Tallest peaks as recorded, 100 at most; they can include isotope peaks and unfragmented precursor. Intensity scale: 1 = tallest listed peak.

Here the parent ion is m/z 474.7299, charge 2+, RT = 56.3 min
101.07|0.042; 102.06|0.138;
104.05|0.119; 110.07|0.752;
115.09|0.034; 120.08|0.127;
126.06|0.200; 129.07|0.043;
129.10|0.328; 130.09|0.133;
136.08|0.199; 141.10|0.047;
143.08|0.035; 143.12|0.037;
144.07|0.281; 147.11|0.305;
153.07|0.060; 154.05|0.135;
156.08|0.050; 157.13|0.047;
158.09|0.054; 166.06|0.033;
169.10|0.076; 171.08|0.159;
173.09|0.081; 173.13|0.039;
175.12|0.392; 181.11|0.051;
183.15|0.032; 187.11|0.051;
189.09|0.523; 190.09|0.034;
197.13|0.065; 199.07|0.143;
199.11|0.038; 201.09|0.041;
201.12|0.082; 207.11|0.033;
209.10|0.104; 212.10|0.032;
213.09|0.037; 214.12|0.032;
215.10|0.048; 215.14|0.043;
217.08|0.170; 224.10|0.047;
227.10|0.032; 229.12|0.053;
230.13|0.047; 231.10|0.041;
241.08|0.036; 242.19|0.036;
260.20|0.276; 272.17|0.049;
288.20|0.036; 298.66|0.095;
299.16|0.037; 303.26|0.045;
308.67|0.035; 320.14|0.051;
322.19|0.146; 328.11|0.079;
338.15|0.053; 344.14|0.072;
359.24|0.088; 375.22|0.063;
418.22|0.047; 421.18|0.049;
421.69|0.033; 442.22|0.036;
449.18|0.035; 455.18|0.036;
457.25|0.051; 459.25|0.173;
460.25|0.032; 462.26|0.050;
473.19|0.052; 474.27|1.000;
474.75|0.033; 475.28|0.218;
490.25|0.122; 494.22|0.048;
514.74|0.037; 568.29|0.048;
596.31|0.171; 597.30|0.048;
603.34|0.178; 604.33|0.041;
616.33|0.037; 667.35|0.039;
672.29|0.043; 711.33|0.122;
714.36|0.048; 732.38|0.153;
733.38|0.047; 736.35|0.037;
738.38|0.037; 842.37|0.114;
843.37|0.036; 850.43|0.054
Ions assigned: y(1) +K = 147.11 | y(2) +L = 260.20 | y(3) +D = 375.22 | y(4) +D = 490.25 | y(5) +I = 603.34 | y(6) +E = 732.38 | b(2) +DT = 217.08 | y(1)-H2O = 129.10 | y(1)-NH3 = 130.09 | y(2)-H2O = 242.19 | y(6)-H2O = 714.36 | b(2)-H2O = 199.07 | b(3)-H2O = 328.11 | a(2) = 189.09 | internal-EIDD = 473.19 | immonium E = 102.06 | a(2) iso1 = 190.09 | y(5) iso1 = 604.33 | y(6) iso1 = 733.38
Suggested sequence: DTEIDDLK, 99%
Modifications: none | Bonds covered: 6 of 7 | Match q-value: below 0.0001 | Protein: Syntaphilin (SNPH, O15079) | Protein positions: 104-111 | Taxon: Homo sapiens
Probable co-eluting peptide: SEEAHAEDSVMDHHFR (4+), giving y(1) = 175.12 | y(2) = 322.19 | y(3) = 459.25 | y(4) = 596.31 | y(5) = 711.33 | y(6) = 842.37

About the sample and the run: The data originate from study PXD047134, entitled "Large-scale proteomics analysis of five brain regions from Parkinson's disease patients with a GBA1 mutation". The biological material was derived from Homo sapiens. Sample conditions: material: brain tissue; clinical group: idiopathic Parkinson's disease. Peptides were generated by digestion with trypsin. Precursors were fragmented using HCD; instrument: Q Exactive HF.